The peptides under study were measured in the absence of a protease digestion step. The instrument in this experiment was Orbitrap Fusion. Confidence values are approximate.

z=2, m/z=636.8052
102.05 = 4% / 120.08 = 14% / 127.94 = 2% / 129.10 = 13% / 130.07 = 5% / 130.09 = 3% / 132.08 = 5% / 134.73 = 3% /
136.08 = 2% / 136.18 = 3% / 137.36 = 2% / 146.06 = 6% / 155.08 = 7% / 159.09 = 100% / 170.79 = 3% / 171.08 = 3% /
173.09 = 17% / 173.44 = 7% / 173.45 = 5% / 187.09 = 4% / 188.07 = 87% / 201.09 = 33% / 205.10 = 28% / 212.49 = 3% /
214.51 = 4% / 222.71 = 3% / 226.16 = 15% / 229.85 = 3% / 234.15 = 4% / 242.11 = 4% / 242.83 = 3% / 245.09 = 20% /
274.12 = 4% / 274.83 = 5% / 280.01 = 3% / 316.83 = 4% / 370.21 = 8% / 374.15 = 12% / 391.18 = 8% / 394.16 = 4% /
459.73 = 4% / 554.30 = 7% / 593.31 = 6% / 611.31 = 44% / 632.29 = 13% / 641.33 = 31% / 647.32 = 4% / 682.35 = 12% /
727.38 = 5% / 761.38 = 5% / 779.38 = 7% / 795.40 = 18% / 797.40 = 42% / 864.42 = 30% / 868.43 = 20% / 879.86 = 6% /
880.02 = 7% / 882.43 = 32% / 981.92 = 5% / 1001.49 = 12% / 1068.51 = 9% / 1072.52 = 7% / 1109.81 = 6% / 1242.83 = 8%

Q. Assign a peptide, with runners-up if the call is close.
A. {"AEAPKGSPGSWW": 0.99}

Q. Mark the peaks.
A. 102.05 = imm. E, 155.08 = int. PG, 159.09 = imm. W, 173.09 = a2, 187.09 = y1-H2O, 201.09 = b2, 205.10 = y1, 226.16 = int. PK, 242.11 = int. GSP, 274.12 = int. SW, 370.21 = int. PKGS, 391.18 = y2, 554.30 = b6, 632.29 = y5, 641.33 = b7, 795.40 = b9, 864.42 = b10-H2O, 882.43 = b10, 1001.49 = y9, 1068.51 = b11, 1072.52 = y10

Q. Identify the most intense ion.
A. That's imm. W at m/z 159.09, in other words the immonium ion of tryptophan.